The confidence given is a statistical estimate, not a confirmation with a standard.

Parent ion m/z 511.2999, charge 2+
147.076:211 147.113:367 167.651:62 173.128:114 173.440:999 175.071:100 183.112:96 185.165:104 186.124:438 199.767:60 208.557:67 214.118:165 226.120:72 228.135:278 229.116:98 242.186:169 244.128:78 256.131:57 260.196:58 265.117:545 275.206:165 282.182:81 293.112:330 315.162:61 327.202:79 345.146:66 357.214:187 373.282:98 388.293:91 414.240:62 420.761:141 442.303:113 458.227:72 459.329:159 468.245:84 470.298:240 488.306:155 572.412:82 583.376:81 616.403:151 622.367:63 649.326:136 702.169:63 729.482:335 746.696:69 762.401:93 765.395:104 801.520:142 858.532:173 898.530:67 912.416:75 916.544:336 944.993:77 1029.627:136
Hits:
  YEIKDLIK [0.99]
Mods: none
Chemical formula: C48H80N10O14
Monoisotopic mass: 1020.5855 Da
Share of listed intensity explained: 37%
From protein: 2-thiocytidine tRNA biosynthesis protein TtcA (CD630_23980, Q181Y4)
Position in protein: 237-244
Taxon: Clostridioides difficile
Precursor neutral mass: 1020.585 Da
Marked peaks:
ion	m/z
y1	147.113
y2-H2O	242.186
y2	260.196
a2	265.117
b2	293.112
IKD internal	357.214
y3	373.282
y7-H2O^2	420.761
y4-H2O	470.298
y4	488.306
y5	616.403
b5	649.326
y6	729.482
b6	762.401
y7	858.532
Probable second peptide in the scan: SSLNVIDTQIAIKK (3+), giving b2 175.071, y2 275.206, y3 388.293, y4 459.329, y5 572.412, y7 801.520, y8 916.544, y9 1029.627

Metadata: The biological source of the sample is Clostridioides difficile 630. Bait RNAs coupled to adaptor-biotin streptavidin Dynabeads M-270; lysate applied, washed, eluted with LDS sample buffer; LC-MS/MS on Orbitrap Fusion. Sample conditions: strain: 630; material: cell lysate; extract: RNA-bait pull-down eluate (streptavidin beads). Digestion was done with trypsin. Tandem mass spectra were obtained on Orbitrap Fusion by means of HCD fragmentation.